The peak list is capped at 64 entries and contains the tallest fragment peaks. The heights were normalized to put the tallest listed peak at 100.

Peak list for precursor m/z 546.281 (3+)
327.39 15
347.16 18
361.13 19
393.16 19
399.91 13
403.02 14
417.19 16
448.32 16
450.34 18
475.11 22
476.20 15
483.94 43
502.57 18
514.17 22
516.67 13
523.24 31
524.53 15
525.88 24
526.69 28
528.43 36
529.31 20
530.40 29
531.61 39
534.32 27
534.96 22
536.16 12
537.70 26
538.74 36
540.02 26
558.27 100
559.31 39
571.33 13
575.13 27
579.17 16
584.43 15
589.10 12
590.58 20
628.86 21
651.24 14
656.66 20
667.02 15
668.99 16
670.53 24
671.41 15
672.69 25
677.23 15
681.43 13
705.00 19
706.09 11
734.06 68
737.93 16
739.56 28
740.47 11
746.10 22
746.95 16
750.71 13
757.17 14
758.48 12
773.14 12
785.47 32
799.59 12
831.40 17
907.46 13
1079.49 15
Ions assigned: 361.13 (b6^2), 393.16 (y7^2), 483.94 (b8^2), 558.27 (y5 or b5), 589.10 (b10^2), 681.43 (b12^2), 734.06 (y12^2), 746.10 (b13^2), 785.47 (y7), 1079.49 (y9 or b9)
Best candidate: GIKQMYMNLPQGEK 99%
Chemical formula: C71H117N19O21S2; Calculated mass: 1635.8113 Da; Share of listed intensity explained: 24%

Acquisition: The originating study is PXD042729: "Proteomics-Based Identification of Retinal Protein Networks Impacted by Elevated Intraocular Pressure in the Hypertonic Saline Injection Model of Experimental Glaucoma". Biological source: Rattus norvegicus. The sample: strain: Brown Norway; material: retina. Enzyme: trypsin. Acquisition instrument: LTQ Orbitrap Velos. Low-resolution MS/MS; allow 0.5 m/z on fragment masses.